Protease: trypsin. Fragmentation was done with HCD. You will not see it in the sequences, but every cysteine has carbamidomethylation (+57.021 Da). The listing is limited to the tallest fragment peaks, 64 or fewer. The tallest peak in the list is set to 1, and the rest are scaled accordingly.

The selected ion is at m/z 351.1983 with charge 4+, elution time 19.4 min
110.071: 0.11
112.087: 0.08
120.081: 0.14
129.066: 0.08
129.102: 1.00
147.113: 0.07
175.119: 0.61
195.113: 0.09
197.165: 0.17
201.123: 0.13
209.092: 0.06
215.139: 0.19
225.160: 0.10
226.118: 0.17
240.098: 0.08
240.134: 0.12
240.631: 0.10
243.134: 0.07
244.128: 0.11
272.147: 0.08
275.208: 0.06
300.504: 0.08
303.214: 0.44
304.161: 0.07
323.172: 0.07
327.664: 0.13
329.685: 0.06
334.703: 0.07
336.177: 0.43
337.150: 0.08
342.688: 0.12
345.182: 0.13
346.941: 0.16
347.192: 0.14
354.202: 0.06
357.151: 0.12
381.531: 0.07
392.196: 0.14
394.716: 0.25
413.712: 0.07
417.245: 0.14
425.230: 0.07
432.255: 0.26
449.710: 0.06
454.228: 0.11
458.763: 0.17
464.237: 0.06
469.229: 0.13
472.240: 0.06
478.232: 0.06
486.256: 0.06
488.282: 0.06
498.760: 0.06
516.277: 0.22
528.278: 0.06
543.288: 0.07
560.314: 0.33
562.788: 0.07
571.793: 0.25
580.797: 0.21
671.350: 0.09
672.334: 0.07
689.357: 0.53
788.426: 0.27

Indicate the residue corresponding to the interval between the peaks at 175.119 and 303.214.
The gap is 128.095, which matches lysine (K), residue mass 128.095.

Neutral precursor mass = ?
By the relation M = (m/z − 1.00728) × 4, M is 1400.764 Da.

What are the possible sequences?
- KLEDKVEQEKR | firm, 99%

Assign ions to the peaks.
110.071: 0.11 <?>
112.087: 0.08 <Imm-R-NH3>
120.081: 0.14 <?>
129.066: 0.08 <?>
129.102: 1.00 <?>
147.113: 0.07 <?>
175.119: 0.61 <y1+>
195.113: 0.09 <?>
197.165: 0.17 <?>
201.123: 0.13 <?>
209.092: 0.06 <?>
215.139: 0.19 <internal LE-CO>
225.160: 0.10 <b2-NH3+>
226.118: 0.17 <?>
240.098: 0.08 <?>
240.134: 0.12 <?>
240.631: 0.10 <?>
243.134: 0.07 <internal LE>
244.128: 0.11 <internal DK>
272.147: 0.08 <y4-NH3++>
275.208: 0.06 <?>
300.504: 0.08 <?>
303.214: 0.44 <y2+>
304.161: 0.07 <?>
323.172: 0.07 <?>
327.664: 0.13 <?>
329.685: 0.06 <?>
334.703: 0.07 <?>
336.177: 0.43 <y5-H2O++>
337.150: 0.08 <?>
342.688: 0.12 <?>
345.182: 0.13 <y5++>
346.941: 0.16 <precursor-NH3++++>
347.192: 0.14 <precursor-NH3++++ 13C>
354.202: 0.06 <b3-NH3+>
357.151: 0.12 <?>
381.531: 0.07 <?>
392.196: 0.14 <?>
394.716: 0.25 <y6++>
413.712: 0.07 <?>
417.245: 0.14 <?>
425.230: 0.07 <y10+++>
432.255: 0.26 <y3+>
449.710: 0.06 <?>
454.228: 0.11 <?>
458.763: 0.17 <y7++>
464.237: 0.06 <?>
469.229: 0.13 <b4-NH3+>
472.240: 0.06 <internal EDKV>
478.232: 0.06 <?>
486.256: 0.06 <b4+>
488.282: 0.06 <?>
498.760: 0.06 <?>
516.277: 0.22 <y8++>
528.278: 0.06 <?>
543.288: 0.07 <y4-NH3+>
560.314: 0.33 <y4+>
562.788: 0.07 <?>
571.793: 0.25 <y9-H2O++>
580.797: 0.21 <y9++>
671.350: 0.09 <y5-H2O+>
672.334: 0.07 <y5-NH3+>
689.357: 0.53 <y5+>
788.426: 0.27 <y6+>